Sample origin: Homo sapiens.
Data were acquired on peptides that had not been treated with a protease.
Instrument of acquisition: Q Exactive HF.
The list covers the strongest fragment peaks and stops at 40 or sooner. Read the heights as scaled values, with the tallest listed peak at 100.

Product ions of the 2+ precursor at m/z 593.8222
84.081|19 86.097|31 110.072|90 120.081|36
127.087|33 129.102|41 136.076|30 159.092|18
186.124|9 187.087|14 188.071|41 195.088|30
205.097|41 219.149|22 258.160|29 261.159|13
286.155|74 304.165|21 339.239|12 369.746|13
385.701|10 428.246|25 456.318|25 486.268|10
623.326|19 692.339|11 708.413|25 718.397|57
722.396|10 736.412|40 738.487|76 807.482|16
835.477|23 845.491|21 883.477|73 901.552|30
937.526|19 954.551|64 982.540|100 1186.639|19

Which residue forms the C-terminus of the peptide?
Tryptophan, written W.

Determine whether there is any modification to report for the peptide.
Nope.

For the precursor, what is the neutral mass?
A neutral mass of 1185.630 Da follows from (m/z − 1.00728) × 2.

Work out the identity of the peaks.
205.097,y1
304.165,y2
195.088,b2
623.326,b6
736.412,b7
883.477,b8
982.540,b9
187.087,y1-H2O
286.155,y2-H2O
718.397,b7-H2O
708.413,a7
954.551,a9
1186.639,p
186.124,int(GK)
261.159,int(IF)
84.081,K-NH3 immonium
86.097,L/I immonium
110.072,H immonium
120.081,F immonium
159.092,W immonium

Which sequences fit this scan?
HGKDGKIFVW [very strong, 99%]

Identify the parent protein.
Gelsolin (GSN, P06396), residues 336 to 345; the same sequence is also encoded elsewhere (other genes: 1).

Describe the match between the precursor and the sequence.
Theoretical m/z = 593.8220, thus error = +0.3 ppm.

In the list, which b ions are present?
b2, b6, b7, b8 and b9.